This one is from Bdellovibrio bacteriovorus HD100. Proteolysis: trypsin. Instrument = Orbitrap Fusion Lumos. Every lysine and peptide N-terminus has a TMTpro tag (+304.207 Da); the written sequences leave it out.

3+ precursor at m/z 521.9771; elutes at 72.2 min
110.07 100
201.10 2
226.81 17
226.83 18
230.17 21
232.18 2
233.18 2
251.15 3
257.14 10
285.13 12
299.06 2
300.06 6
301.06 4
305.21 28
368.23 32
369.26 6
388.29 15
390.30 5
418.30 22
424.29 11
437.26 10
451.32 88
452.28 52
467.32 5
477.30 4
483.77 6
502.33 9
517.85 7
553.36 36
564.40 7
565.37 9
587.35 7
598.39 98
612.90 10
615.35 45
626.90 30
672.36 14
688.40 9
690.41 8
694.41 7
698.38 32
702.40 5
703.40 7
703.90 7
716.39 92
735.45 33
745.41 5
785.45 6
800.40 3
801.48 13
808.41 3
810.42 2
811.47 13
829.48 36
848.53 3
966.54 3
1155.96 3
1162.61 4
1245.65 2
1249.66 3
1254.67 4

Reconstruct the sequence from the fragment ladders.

Precursor neutral mass is 1562.909 Da (m/z 521.9771, charge state 3+).

For the y series, read from the C-terminus and start from water plus a proton (19.018):
y1 451.32: +432.30 = K(+304.21)
y2 598.39: +147.07 = F
y3 735.45: +137.06 = H
y4 848.53: +113.08 = L/I
MH+ minus the last y ion: 715.39 = a gap that this step does not resolve

b series, N-terminal end first, starting from the mass of a proton (1.007):
b1 452.28: +451.27 = F with the terminal +304.21
b2 615.35: +163.07 = Y
b3 716.39: +101.04 = T
b4 829.48: +113.09 = L/I
b5 966.54: +137.06 = H
Mass difference, last b ion to MH+ minus H2O: 579.37 = perhaps F + K(+304.21) (order unknown)

The matched peptide is FYTIHFK, calculated mass 1562.911 Da. Caveat: nothing in these steps tells L from I.

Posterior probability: 99%
Matched peaks:
451.32: y1
598.39: y2
735.45: y3
368.23: y3^2+
848.53: y4
452.28: b1
615.35: b2
716.39: b3
829.48: b4
966.54: b5
483.77: b5^2+
698.38: b3-H2O
811.47: b4-H2O
424.29: a1
587.35: a2
688.40: a3
801.48: a4
251.15: internal IH
257.14: internal HF-CO
285.13: internal HF
110.07: Imm-H
305.21: whole tag